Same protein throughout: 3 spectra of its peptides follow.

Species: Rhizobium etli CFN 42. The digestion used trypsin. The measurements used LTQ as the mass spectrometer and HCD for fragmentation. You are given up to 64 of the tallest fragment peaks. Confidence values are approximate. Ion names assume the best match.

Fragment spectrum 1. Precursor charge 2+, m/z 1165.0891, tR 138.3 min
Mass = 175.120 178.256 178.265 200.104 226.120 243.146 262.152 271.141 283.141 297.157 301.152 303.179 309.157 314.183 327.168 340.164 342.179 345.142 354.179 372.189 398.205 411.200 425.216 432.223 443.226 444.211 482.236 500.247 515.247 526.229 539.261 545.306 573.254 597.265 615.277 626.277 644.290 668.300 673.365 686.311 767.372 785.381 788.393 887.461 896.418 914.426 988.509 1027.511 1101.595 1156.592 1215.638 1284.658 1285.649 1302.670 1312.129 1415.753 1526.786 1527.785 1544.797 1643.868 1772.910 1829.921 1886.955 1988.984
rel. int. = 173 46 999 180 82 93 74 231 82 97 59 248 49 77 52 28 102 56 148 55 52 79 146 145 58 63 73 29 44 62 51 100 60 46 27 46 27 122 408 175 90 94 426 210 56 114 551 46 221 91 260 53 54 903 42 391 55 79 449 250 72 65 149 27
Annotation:
| m/z | ion |
|---|---|
| 175.12 | y1 |
| 200.10 | b3 |
| 243.15 | a4 |
| 271.14 | b4 |
| 301.15 | internal-GAAT |
| 303.18 | y2 |
| 314.18 | a5 |
| 342.18 | b5 |
| 345.14 | internal-TGGE |
| 425.22 | b6-H2O |
| 432.22 | y3 |
| 443.23 | b6 |
| 444.21 | internal-EISN |
| 482.24 | b7-H2O |
| 500.25 | b7 |
| 539.26 | b8-H2O |
| 545.31 | y4 |
| 668.30 | b9-H2O |
| 673.37 | y5 |
| 686.31 | b9 |
| 767.37 | b10-H2O |
| 785.38 | b10 |
| 788.39 | y6 |
| 887.46 | y7 |
| 896.42 | b11-H2O |
| 914.43 | b11 |
| 988.51 | y8 |
| 1027.51 | b12 |
| 1101.60 | y9 |
| 1215.64 | y10 |
| 1284.66 | y11-H2O |
| 1285.65 | y11-NH3 |
| 1302.67 | y11 |
| 1415.75 | y12 |
| 1526.79 | y13-H2O |
| 1527.79 | y13-NH3 |
| 1544.80 | y13 |
| 1643.87 | y14 |
| 1772.91 | y15 |
| 1829.92 | y16 |
| 1886.96 | y17 |
Candidate: AAGAATGGEVEISNLTVDQLEQR
Estimated probability: 99%

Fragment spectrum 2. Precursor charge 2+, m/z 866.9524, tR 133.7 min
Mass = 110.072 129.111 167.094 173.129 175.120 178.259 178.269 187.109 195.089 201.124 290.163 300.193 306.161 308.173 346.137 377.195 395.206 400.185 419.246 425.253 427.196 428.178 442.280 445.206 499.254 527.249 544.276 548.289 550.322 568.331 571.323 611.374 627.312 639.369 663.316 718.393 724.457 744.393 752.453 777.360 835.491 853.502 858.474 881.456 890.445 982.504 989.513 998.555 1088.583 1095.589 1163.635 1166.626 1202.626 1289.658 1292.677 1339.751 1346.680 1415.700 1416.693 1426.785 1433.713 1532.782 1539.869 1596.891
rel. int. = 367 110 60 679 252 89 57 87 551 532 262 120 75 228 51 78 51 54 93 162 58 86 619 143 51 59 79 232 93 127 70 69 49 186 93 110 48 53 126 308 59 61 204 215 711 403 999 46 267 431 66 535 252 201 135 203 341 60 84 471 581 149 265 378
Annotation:
| m/z | ion |
|---|---|
| 173.13 | a2 |
| 175.12 | y1 |
| 187.11 | internal-VS |
| 201.12 | b2 |
| 300.19 | b3 |
| 306.16 | y2 |
| 346.14 | internal-SGSN |
| 419.25 | y3 |
| 548.29 | y4 |
| 627.31 | b7-H2O |
| 663.32 | y5 |
| 744.39 | b8 |
| 777.36 | y6 |
| 890.45 | y7 |
| 989.51 | y8 |
| 1088.58 | y9 |
| 1202.63 | y10 |
| 1289.66 | y11 |
| 1346.68 | y12 |
| 1415.70 | y13-H2O |
| 1416.69 | y13-NH3 |
| 1433.71 | y13 |
| 1532.78 | y14 |
Candidate: SIVSGSNVVLNDELMR
Estimated probability: 99%

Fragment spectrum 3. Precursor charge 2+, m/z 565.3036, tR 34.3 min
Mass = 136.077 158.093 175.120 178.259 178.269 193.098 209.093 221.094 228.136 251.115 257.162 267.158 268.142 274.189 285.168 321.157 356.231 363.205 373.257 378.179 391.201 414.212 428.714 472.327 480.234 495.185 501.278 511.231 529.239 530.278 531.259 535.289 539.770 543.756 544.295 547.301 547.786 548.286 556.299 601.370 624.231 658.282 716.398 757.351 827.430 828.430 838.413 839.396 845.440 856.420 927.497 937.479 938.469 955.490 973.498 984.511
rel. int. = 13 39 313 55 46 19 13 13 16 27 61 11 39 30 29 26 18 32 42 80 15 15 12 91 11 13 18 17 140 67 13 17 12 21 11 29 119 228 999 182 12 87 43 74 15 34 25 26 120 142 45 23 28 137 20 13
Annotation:
| m/z | ion |
|---|---|
| 158.09 | y1-NH3 |
| 175.12 | y1 |
| 257.16 | y2-NH3 |
| 267.16 | b2-H2O |
| 268.14 | b2-NH3 |
| 274.19 | y2 |
| 285.17 | b2 |
| 356.23 | y3-NH3 |
| 373.26 | y3 |
| 414.21 | b3 |
| 428.71 | b7^2+ |
| 472.33 | y4 |
| 501.28 | y8^2+ |
| 511.23 | b4-H2O |
| 529.24 | b4 |
| 556.30 | precursor-H2O^2+ |
| 601.37 | y5 |
| 658.28 | b5 |
| 716.40 | y6 |
| 757.35 | b6 |
| 827.43 | y7-H2O |
| 828.43 | a7 |
| 838.41 | b7-H2O |
| 839.40 | b7-NH3 |
| 845.44 | y7 |
| 856.42 | b7 |
| 927.50 | a8 |
| 937.48 | b8-H2O |
| 938.47 | b8-NH3 |
| 955.49 | b8 |
| 984.51 | y8-NH3 |
Candidate: QREDEVVVR
Estimated probability: 99%

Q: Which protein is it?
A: Hypothetical conserved protein (RHE_PE00362, Q2K101).

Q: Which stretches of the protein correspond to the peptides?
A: AAGAATGGEVEISNLTVDQLEQR (176-198), QREDEVVVR (221-229), SIVSGSNVVLNDELMR (278-293).

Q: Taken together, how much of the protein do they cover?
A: They cover 48 of 410 residues (12%).